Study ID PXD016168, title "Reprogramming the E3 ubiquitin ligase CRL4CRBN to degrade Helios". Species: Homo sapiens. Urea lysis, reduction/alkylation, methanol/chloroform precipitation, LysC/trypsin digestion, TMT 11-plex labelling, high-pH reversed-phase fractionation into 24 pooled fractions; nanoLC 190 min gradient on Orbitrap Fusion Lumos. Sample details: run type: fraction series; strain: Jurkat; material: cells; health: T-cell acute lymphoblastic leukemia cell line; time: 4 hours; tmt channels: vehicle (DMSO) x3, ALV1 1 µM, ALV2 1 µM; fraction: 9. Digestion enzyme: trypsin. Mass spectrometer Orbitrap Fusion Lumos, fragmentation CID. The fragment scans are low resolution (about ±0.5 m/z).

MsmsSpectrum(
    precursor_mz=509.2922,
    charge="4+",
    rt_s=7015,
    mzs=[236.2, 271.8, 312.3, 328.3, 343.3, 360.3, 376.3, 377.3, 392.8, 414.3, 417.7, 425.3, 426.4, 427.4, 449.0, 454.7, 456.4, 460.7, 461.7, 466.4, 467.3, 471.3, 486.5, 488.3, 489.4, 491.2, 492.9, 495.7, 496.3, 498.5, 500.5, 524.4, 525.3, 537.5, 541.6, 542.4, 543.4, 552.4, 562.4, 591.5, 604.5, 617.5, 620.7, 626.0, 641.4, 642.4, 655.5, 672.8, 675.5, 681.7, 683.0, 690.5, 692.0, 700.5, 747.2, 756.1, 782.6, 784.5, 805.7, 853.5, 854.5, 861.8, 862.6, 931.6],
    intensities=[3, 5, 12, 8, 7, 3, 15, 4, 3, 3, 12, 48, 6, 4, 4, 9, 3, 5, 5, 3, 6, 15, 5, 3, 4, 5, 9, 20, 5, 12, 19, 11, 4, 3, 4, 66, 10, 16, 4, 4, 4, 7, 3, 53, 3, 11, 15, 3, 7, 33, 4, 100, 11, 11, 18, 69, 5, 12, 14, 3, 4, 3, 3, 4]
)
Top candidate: (tmt)-LQALEFLHSNQVIHR, near certain, 99%
Modified residues: a TMT 6/10/11-plex tag on the N-terminus | Molecular formula: C89[13C]4H149N26[15N]O24 | Calculated monoisotopic mass: 2033.1373 Da | Cleavages seen: 12 of 14 | Protein: Serine/threonine-protein kinase PAK 1 (PAK1, Q13153) | Protein's organism: Homo sapiens | Precursor neutral mass: 2033.140 Da | Residues whose order the peaks leave open: S9-N10, H14-R15
Matched peaks: y2 312.3 | b4^2+ 328.3 | b1 343.3 | y10^3+ 417.7 | y3 425.3 | y3 13C 426.4 | b2 471.3 | y8^2+ 495.7 | y12^3+ 498.5 | y4 524.4 | b3 542.4 | b3 13C 543.4 | y9^2+ 552.4 | b8^2+ 591.5 | y10^2+ 626.0 | b4 655.5 | y11^2+ 690.5 | b10^2+ 692.0 | y12^2+ or b11-H2O^2+ 747.2 | b11^2+ 756.1 | y13^2+ 782.6 | b5 784.5 | b12^2+ 805.7 | y7 853.5 | b6 931.6